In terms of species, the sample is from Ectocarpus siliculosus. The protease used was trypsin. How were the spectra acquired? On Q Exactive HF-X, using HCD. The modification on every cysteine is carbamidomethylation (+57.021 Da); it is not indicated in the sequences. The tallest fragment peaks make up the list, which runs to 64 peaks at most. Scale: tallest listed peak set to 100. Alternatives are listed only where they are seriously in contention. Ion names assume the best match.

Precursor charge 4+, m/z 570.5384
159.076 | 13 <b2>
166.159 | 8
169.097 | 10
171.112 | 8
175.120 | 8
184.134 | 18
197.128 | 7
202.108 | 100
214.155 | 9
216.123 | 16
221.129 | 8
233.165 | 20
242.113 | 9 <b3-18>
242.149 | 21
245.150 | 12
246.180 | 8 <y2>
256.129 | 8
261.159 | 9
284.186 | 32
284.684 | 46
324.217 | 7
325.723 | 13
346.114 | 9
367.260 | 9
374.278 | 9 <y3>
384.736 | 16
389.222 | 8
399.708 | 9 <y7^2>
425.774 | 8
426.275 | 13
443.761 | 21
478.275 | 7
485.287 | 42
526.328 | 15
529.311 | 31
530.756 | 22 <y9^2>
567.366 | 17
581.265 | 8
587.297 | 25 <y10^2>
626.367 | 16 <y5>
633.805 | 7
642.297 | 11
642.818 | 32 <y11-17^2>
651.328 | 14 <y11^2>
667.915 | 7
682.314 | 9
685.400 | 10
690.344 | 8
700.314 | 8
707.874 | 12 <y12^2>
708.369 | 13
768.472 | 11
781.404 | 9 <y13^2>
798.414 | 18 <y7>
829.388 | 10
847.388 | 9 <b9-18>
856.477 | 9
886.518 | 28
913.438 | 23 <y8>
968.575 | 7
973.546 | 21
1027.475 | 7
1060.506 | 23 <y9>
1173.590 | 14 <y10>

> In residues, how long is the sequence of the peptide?
It contains 21 residues.

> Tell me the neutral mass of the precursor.
Take the m/z, subtract 1.00728, multiply what remains by 4, and you get 2278.124 Da.

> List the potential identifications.
GTTGTQATFLQLFDGDHDKVK, probability 99%

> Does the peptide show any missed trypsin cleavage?
Total missed: 1 (after K19).